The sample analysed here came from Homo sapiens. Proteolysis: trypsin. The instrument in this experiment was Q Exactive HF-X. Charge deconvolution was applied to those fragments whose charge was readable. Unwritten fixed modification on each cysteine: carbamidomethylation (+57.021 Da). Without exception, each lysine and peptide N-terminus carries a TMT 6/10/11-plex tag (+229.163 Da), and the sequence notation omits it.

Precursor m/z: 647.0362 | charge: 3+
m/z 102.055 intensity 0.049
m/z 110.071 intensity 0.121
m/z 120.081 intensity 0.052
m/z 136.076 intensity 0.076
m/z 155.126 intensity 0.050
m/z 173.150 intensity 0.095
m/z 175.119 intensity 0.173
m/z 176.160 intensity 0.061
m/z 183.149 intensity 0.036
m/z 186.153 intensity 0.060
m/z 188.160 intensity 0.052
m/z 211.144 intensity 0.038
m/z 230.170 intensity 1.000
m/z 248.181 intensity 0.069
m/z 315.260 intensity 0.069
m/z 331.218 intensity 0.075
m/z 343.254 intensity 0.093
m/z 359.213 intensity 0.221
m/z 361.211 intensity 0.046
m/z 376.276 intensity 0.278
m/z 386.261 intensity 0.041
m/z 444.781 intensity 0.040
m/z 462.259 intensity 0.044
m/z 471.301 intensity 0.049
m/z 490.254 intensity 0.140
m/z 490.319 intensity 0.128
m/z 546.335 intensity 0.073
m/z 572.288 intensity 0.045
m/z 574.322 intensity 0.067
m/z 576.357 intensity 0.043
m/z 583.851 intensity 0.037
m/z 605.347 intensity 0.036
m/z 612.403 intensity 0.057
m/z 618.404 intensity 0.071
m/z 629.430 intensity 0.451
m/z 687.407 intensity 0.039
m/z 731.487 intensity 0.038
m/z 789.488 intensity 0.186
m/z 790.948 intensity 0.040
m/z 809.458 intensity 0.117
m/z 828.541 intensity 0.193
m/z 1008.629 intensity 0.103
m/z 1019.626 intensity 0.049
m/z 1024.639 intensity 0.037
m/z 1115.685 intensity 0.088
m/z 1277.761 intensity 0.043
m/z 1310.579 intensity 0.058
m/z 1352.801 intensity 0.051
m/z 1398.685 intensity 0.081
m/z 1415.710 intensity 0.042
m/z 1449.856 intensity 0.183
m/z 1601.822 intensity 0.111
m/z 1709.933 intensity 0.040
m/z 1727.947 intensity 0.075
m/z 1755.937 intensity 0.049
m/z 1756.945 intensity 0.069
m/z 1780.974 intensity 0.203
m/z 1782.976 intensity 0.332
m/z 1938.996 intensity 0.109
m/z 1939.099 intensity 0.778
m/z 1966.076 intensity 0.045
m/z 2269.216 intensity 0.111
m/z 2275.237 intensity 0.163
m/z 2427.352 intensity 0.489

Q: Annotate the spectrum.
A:
* 376.28 = y1
* 490.32 = y2
* 605.35 = y3
* 1019.63 = y5
* 583.85 = y6^2
* 1352.80 = y8
* 1449.86 = y9
* 790.95 = y10^2
* 359.21 = b1
* 490.25 = b2
* 331.22 = a1
* 462.26 = a2
* 1939.10 = p
* 102.06 = imm(E)
* 120.08 = imm(F)
* 230.17 = intact tag

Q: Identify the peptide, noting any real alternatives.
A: EMPSVFGKDNK
Chance of being right: 99%

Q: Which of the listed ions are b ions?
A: b1 and b2.

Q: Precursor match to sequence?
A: The error is +0.7 ppm relative to the theoretical m/z of 647.0357.

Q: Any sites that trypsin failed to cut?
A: The sequence shows 1: after K8.